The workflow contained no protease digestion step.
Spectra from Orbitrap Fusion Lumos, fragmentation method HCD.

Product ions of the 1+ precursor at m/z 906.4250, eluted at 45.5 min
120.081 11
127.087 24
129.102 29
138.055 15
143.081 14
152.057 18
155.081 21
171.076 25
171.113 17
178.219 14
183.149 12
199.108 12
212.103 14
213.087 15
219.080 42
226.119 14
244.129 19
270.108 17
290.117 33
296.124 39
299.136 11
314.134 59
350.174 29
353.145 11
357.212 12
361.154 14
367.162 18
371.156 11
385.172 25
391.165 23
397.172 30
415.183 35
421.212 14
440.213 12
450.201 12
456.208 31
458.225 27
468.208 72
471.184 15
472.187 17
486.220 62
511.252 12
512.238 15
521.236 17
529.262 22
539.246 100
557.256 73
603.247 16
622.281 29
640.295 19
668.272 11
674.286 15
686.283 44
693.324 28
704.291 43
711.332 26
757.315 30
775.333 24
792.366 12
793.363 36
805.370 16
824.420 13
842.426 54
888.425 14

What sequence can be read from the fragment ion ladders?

With m/z 906.4250 and charge 1+, the precursor has a neutral mass of 905.418 Da.

y series from the C-terminal end, starting value H2O + H+ (19.018):
y 350.174: +331.156 = unidentified residues
y 421.212: +71.038 = A
y 805.370: +384.158 = unidentified residues
Subtracting the last y ion from MH+: 101.05 = T

b-ion ladder, read starting at the N-terminus, from a single proton (1.007):
b2 199.108: +198.101 = a gap that may be P + T (this step gives no order)
b3 314.134: +115.026 = D
b4 415.183: +101.049 = T
b5 486.220: +71.037 = A
b6 557.256: +71.036 = A
b7 704.291: +147.035 = M(+15.99)
b8 775.333: +71.042 = A
Spacing between the final b ion and MH+ minus water: 113.08 = L/I

The complement of y 805.370 lies 97.05 from b 199.108: P

The peptide matched here is TPDTAAM[+15.9949]AL; its mass is calculated as 905.416 Da. The masses do not tell L from I, so that choice is not read from the ladders.

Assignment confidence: very high
Assignments:
internal AA 143.08
a2 171.11
b2 199.11
internal PD 213.09
internal AM[+15.9949] 219.08
internal TAA-H2O 226.12
internal TAA 244.13
internal AAM[+15.9949] 290.12
b3 314.13
y3 350.17
y4-CH4SO 357.21
internal AAM[+15.9949]A 361.15
internal PDTA 385.17
internal TAAM[+15.9949] 391.17
b4-H2O 397.17
b4 415.18
y4 421.21
internal PDTAA 456.21
a5 458.23
b5-H2O 468.21
b5 486.22
a6 529.26
b6-H2O 539.25
b6 557.26
internal PDTAAM[+15.9949] 603.25
b7-CH4SO 640.30
b7-H2O 686.28
b7 704.29
b8-CH4SO 711.33
b8-H2O 757.32
b8 775.33
y8 805.37
precursor-CH4SO 842.43